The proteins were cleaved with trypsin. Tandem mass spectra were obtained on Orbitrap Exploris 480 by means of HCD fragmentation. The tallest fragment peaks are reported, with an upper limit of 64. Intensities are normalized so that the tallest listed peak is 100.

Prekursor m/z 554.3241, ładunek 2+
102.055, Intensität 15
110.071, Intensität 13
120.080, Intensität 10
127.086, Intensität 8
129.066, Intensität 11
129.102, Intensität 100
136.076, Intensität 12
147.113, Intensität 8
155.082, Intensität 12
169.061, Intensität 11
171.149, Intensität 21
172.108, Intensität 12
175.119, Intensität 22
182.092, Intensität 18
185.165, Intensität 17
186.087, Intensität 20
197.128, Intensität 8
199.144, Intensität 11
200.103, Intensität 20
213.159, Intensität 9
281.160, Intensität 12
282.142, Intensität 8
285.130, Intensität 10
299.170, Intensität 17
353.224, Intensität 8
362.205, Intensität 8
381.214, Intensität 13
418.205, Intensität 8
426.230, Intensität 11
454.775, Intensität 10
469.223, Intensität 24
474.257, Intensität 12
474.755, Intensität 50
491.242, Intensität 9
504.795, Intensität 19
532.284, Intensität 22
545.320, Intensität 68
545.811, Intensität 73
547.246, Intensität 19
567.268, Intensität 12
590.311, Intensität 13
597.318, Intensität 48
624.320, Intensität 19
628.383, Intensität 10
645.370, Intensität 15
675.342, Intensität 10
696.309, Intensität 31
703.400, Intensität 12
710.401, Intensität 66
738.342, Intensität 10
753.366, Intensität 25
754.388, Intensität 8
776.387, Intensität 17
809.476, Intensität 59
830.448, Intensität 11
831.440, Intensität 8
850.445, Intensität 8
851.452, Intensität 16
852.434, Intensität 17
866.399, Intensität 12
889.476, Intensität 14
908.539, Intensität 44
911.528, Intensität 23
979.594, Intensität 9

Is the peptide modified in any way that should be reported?
Nope.

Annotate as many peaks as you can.
- 175.119: y1
- 469.223: y3
- 597.318: y4
- 710.401: y5
- 809.476: y6
- 908.539: y7
- 454.775: y7^2
- 200.103: b2
- 299.170: b3
- 182.092: b2-H2O
- 281.160: b3-H2O
- 282.142: b3-NH3
- 381.214: b4-NH3
- 172.108: a2
- 545.320: prec-H2O^2
- 545.811: prec-NH3^2
- 171.149: internal VV-CO
- 185.165: internal VL-CO
- 199.144: internal VV
- 213.159: internal VL
- 136.076: imm. Y

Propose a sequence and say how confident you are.
QAVVLKYMR - 99%

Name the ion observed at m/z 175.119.
That's y1 at m/z 175.119, in other words the last residue (R), charge 1+.